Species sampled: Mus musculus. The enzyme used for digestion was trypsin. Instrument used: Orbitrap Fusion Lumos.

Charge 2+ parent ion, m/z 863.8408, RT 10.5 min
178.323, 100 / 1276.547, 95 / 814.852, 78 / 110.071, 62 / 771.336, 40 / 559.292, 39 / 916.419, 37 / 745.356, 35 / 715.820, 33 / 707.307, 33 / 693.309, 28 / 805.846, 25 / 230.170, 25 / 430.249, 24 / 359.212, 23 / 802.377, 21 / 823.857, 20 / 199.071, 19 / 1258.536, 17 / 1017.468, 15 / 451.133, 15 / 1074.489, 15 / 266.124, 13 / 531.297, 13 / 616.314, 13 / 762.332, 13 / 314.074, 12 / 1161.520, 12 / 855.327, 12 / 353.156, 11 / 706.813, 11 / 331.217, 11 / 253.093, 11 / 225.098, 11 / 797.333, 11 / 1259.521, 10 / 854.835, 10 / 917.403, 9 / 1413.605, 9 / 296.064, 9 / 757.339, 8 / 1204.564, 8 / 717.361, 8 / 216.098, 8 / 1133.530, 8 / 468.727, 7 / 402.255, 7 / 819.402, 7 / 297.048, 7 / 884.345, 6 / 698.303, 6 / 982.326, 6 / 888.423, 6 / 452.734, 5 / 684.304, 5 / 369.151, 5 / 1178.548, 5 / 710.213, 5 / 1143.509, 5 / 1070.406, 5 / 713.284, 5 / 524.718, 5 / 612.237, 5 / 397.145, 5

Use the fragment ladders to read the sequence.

Precursor m/z 863.8408 at 2+ works out to 1725.667 Da neutral mass.

The y series goes from the C-terminus, and its starting value is water plus a proton (19.018):
y? 314.074: +295.056 = an unread stretch
y? 451.133: +137.059 = H
y? 710.213: +259.080 = possibly M + Q (order not shown)
y? 982.326: +272.113 = an unread stretch
Step from the last y ion to MH+: 744.35 = an unread stretch

Take a proton (1.007) as the start and read the b series from the N-terminus:
b1 359.212: +358.205 = E with the terminal +229.16
b2 430.249: +71.037 = A
b3 559.292: +129.043 = E
b4 616.314: +57.022 = G
b5 745.356: +129.042 = E
b6 802.377: +57.021 = G
b7 916.419: +114.042 = N
b8 1017.468: +101.049 = T
b9 1074.489: +57.021 = G
b10 1161.520: +87.031 = S
b11 1276.547: +115.027 = D
b12 1413.605: +137.058 = H
Gap between the last b ion and the whole peptide (MH+, less water): 295.06 = an unread stretch

Partial sequence: [TMT6plex]-EAEGEGNTGSDH[gap 295.056].

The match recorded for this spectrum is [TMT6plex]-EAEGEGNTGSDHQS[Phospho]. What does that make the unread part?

295.056 = QS[Phospho] (calculated 295.057)
Its calculated mass is 1725.668 Da, and the precursor gives 1725.667.

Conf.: firm
Peaks accounted for: b(11) = 1276.547 | parent-H3PO4 2+ = 814.852 | immonium H = 110.071 | b(13) 2+ = 771.336 | b(3) = 559.292 | b(7) = 916.419 | b(5) = 745.356 | b(12) 2+ = 707.307 | tag ion = 230.170 | b(2) = 430.249 | b(1) = 359.212 | b(6) = 802.377 | b(11)-H2O = 1258.536 | b(8) = 1017.468 | y(3) = 451.133 | b(9) = 1074.489 | internal-HQ = 266.124 | a(3) = 531.297 | b(4) = 616.314 | b(13)-H2O 2+ = 762.332 | y(2) = 314.074 | b(10) = 1161.520 | parent-NH3 2+ = 855.327 | y(3)-H3PO4 = 353.156 | a(1) = 331.217 | internal-DH = 253.093 | internal-DH-CO = 225.098 | b(11)-NH3 = 1259.521 | parent-H2O 2+ = 854.835 | b(12) = 1413.605 | y(2)-H2O = 296.064 | a(5) = 717.361 | y(2)-H3PO4 = 216.098 | a(10) = 1133.530 | a(2) = 402.255 | y(2)-NH3 = 297.048 | y(9)-H3PO4 = 884.345 | b(12)-H2O 2+ = 698.303 | y(9) = 982.326 | a(7) = 888.423 | y(6) = 710.213 | b(10)-H2O = 1143.509 | y(11)-H3PO4 = 1070.406 | y(7)-H3PO4 = 713.284 | y(6)-H3PO4 = 612.237 | internal-GSDH = 397.145